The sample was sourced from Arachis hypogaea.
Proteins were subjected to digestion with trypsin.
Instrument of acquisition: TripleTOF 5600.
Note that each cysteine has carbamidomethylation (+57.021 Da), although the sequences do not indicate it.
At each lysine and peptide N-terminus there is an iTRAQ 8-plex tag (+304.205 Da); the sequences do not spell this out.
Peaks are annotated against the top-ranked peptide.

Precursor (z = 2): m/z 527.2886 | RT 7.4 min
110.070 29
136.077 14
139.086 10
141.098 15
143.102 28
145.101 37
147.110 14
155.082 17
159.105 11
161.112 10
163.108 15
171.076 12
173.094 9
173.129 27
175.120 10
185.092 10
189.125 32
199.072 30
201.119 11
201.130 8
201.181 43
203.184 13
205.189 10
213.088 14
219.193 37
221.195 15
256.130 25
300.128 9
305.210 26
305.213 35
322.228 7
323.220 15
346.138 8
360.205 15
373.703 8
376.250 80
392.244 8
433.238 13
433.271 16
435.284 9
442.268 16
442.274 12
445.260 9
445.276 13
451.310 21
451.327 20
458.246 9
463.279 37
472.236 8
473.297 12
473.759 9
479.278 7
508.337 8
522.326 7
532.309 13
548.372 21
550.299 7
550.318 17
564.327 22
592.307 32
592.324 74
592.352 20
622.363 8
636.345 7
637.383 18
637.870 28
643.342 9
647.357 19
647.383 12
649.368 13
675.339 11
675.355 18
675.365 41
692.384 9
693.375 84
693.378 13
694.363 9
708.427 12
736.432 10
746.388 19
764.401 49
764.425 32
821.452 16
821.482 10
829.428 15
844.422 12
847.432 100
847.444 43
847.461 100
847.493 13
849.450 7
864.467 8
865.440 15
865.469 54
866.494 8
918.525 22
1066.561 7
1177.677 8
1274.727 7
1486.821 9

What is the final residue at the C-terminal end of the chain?
A (alanine).

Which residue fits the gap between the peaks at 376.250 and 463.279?
The difference is 87.029, which corresponds to serine (S), residue mass 87.032.

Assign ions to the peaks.
- 189.125: y2
- 376.250: b1
- 463.279: b2
- 592.324: b3
- 693.375: b4
- 764.401: b5
- 865.469: b6
- 445.276: b2-H2O
- 675.365: b4-H2O
- 746.388: b5-H2O
- 847.444: b6-H2O
- 435.284: a2
- 564.327: a3
- 305.213: cleaved tag

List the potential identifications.
ASETATVA (confidence 0.99)